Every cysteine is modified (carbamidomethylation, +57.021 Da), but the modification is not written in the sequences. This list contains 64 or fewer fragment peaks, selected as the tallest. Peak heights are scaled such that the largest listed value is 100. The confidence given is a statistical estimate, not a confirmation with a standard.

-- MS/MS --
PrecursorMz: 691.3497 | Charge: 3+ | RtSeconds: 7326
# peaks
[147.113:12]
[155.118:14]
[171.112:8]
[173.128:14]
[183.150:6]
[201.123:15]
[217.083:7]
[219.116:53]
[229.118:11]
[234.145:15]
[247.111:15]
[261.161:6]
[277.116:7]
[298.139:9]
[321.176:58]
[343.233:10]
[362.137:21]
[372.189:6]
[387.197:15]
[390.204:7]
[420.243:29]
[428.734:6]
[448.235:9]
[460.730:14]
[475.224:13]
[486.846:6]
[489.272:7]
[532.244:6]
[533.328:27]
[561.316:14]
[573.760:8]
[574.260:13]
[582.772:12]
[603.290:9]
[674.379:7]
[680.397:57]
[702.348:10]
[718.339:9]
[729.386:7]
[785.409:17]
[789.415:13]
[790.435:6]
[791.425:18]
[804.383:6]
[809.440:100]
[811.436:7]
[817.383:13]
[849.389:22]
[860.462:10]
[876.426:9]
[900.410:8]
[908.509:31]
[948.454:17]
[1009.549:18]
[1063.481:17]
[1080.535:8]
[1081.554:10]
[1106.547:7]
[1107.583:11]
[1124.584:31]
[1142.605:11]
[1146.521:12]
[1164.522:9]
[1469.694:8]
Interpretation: M(+15.99)VDIKDMVDTVEFLVSSK (99%)
Modifications: oxidation on M1; Calculated monoisotopic mass: 2071.0217 Da; Explained intensity: 73%; Bonds covered: 15 of 17; Protein match: Enoyl-(Acyl carrier protein) reductase (BATR1942_01895, A0ABN3Z9M9); Location: 214-231; Measured neutral mass: 2071.027 Da; Residues whose order the peaks leave open: M1-V2, K5-D6
Interpreted peaks: y1+ 147.113 | TV-CO internal 173.128 | TV internal 201.123 | DT internal 217.083 | a2+ 219.116 | DI internal 229.118 | y2+ 234.145 | b2+ 247.111 | FL internal 261.161 | EF internal 277.116 | b3-CH4SO+ 298.139 | y3+ 321.176 | b3+ 362.137 | EFL-H2O internal 372.189 | EFL internal 390.204 | y4+ 420.243 | b4+ 475.224 | VEFL internal 489.272 | b9++ 532.244 | y5+ 533.328 | b10-H2O++ 573.760 | b10-NH3++ 574.260 | b10++ 582.772 | y6+ 680.397 | b6+ 718.339 | y7-H2O+ 791.425 | y7+ 809.440 | b7+ 849.389 | b15++ 876.426 | y8+ 908.509 | b8+ 948.454 | y9+ 1009.549 | b9+ 1063.481 | y10+ 1124.584 | b10-H2O+ 1146.521 | b10+ 1164.522

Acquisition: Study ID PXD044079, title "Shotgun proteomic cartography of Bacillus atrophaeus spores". organism=Bacillus atrophaeus ATCC 9372. Sample details: strain: ATCC 9372; material: spores; extract: SDS-PAGE single band, trypsin digest. Cleaved with trypsin. Instrument for these spectra: Q Exactive HF.